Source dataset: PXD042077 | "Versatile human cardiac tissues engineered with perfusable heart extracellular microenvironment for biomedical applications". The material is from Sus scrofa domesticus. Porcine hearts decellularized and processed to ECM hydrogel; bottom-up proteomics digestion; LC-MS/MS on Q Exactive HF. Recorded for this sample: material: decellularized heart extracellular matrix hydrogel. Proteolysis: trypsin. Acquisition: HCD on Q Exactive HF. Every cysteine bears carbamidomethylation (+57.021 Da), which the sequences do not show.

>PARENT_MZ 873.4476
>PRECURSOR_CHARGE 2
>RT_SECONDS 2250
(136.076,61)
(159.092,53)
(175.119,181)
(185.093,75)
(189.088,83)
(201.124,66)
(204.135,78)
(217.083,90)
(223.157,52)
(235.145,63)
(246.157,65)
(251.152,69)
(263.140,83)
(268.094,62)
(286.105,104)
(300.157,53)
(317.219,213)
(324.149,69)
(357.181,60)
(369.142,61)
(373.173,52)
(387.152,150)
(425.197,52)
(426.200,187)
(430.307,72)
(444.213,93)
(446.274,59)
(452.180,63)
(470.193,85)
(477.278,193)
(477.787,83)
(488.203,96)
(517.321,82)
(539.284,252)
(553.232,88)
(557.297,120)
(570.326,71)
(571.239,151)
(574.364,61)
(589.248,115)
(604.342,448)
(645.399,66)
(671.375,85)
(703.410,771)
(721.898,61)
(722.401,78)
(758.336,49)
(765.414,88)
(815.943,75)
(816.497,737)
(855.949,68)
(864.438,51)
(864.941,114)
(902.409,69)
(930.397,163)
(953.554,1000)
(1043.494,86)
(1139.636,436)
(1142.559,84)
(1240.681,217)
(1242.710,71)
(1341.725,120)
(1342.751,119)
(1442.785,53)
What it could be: {"DTSTTTWHIVSATVAR": "confident, 99%"}
Formula: C75H120N22O26
Monoisotopic mass: 1744.8744 Da
Share of listed intensity explained: 71%
Bond coverage: 13 of 15
Fragment ions: y(1) = 175.12 | y(2) = 246.16 | y(4) = 446.27 | y(6) = 604.34 | y(7) = 703.41 | y(8) = 816.50 | y(9) = 953.55 | y(9) 2+ = 477.28 | y(10) = 1139.64 | y(10) 2+ = 570.33 | y(11) = 1240.68 | y(12) = 1341.73 | y(12) 2+ = 671.38 | y(13) = 1442.79 | y(13) 2+ = 721.90 | y(14) 2+ = 765.41 | y(15) 2+ = 815.94 | b(2) = 217.08 | b(8) = 930.40 | b(9) = 1043.49 | b(10) = 1142.56 | b(3)-H2O = 286.11 | b(4)-H2O = 387.15 | b(5)-H2O = 488.20 | b(6)-H2O = 589.25 | a(2) = 189.09 | a(8) = 902.41 | p-H2O 2+ = 864.44 | p-NH3 2+ = 864.94 | internal-TV = 201.12 | internal-HI-CO = 223.16 | internal-HI = 251.15 | internal-WH = 324.15 | internal-TWH = 425.20 | immonium W = 159.09 | y(13) 2+ 13C = 722.40